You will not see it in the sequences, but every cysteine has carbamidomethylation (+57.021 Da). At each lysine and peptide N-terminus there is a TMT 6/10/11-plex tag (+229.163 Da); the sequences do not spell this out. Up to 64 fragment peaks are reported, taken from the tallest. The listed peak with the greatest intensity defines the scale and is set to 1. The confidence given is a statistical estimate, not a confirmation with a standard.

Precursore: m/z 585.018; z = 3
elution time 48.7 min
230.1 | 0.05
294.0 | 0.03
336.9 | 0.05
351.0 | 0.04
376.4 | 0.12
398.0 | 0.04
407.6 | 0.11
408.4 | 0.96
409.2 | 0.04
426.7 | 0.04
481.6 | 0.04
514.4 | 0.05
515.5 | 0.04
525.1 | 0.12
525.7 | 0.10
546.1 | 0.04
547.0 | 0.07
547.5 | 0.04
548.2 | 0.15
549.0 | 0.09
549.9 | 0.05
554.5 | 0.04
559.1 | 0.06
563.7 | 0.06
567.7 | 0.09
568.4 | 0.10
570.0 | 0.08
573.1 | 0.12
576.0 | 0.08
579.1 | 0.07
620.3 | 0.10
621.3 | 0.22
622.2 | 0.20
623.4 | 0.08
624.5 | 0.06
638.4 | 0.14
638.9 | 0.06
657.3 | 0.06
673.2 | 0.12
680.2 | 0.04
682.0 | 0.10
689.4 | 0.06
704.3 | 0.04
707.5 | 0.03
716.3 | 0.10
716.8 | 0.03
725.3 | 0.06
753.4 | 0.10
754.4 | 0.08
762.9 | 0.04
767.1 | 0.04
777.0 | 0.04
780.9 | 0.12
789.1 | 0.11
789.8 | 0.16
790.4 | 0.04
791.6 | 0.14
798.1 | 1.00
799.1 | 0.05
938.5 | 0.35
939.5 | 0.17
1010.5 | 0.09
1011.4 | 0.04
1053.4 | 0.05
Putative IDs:
1) KIDFSLISSER (prob. 99%)
Mods: only the fixed ones; Calculated monoisotopic mass: 1752.0187 Da; Bond coverage: 7 of 10; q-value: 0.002; Protein: Ribonuclease R (rnr, P21499); Residues: 719-729; Precursor neutral mass: 1752.032 Da; Residues the ladder does not order: K1-I2, S9-E10
Marked peaks:
m/z 408.4: b3++
m/z 525.7: b5++
m/z 573.1: b6-H2O++
m/z 638.4: b7++
m/z 673.2: b8-H2O++
m/z 682.0: b8++
m/z 704.3: y6
m/z 780.9: b10-H2O++
m/z 789.8: b10++
m/z 791.6: y7
m/z 938.5: y8
m/z 939.5: y8 M+1
m/z 1053.4: y9

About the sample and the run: The biological material was derived from Escherichia coli. Sample conditions: strain: DH5-alpha; material: cell lysate digest; medium: LB broth. The proteins had been digested by trypsin. MS2 spectra: CID, acquired on Orbitrap Fusion. Low-resolution MS/MS; allow 0.5 m/z on fragment masses.